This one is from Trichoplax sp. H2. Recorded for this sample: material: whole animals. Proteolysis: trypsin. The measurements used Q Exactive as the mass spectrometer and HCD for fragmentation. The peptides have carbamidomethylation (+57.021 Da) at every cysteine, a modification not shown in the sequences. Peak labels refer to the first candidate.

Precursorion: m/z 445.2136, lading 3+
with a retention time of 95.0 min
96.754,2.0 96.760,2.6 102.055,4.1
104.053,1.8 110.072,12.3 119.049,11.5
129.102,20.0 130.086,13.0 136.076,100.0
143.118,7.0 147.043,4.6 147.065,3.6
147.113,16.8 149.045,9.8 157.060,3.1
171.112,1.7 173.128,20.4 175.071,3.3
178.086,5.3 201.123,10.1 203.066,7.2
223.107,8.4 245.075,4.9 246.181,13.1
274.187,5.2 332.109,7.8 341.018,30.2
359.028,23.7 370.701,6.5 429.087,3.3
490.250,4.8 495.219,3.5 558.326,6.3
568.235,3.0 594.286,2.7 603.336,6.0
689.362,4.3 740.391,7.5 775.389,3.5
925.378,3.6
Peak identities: 102.055: imm E, 110.072: imm H, 129.102: y1-H2O+, 130.086: y1-NH3+, 136.076: imm Y, 147.113: y1+, 175.071: int SD-CO, 203.066: int SD, 223.107: a2+, 245.075: int DE, 246.181: y2+, 332.109: int SDE, 370.701: y6++, 490.250: y4+, 495.219: int HLDE, 603.336: y5+, 740.391: y6+
Top hit: YSDEVHLDEVK
Chance of being right: 99%
Other candidates: none in contention
Bond coverage: 5 of 10; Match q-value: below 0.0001; From protein: Glutamate dehydrogenase (TRIADDRAFT_36699, B3SB32); Residues: 103-113; Precursor neutral mass: 1332.619 Da; Residues whose order the peaks leave open: Y1-V5, D8-E9